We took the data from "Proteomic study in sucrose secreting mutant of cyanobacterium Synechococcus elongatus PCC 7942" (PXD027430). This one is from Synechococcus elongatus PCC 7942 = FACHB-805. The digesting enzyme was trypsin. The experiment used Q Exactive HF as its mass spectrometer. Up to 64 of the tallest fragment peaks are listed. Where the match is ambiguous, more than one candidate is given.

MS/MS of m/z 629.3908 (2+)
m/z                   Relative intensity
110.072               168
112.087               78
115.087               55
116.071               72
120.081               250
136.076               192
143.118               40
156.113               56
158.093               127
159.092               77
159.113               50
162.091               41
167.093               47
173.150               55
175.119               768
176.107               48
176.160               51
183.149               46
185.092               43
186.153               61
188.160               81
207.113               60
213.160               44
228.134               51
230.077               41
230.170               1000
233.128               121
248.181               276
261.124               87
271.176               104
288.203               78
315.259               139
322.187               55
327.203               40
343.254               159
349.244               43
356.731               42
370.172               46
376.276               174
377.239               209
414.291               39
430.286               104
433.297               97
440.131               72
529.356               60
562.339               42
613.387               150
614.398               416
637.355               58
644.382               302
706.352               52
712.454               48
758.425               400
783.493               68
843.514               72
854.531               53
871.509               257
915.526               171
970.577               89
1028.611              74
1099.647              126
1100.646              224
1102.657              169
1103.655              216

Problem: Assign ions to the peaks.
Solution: 175.119 = y1, 288.203 = y2, 614.398 = y5, 915.526 = y8, 343.254 = b1, 430.286 = b2, 529.356 = b3, 644.382 = b4, 758.425 = b5, 871.509 = b6, 970.577 = b7, 158.093 = y1-NH3, 271.176 = y2-NH3, 315.259 = a1, 843.514 = a6, 327.203 = int. NLV, 112.087 = immonium R-NH3, 230.170 = tag ion

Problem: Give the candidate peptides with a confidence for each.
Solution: {"[+229.1629]-LSVDNLVLR": 0.99}

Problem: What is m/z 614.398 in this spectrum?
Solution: At m/z 614.398 the ion is y5, which denotes the last 5 residues (NLVLR), charge 1+.

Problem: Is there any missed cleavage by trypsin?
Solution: There are none.

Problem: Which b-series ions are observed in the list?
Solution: b1, b2, b3, b4, b5, b6 and b7.

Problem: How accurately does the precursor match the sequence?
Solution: The error is +1.2 ppm relative to the theoretical m/z of 629.3900.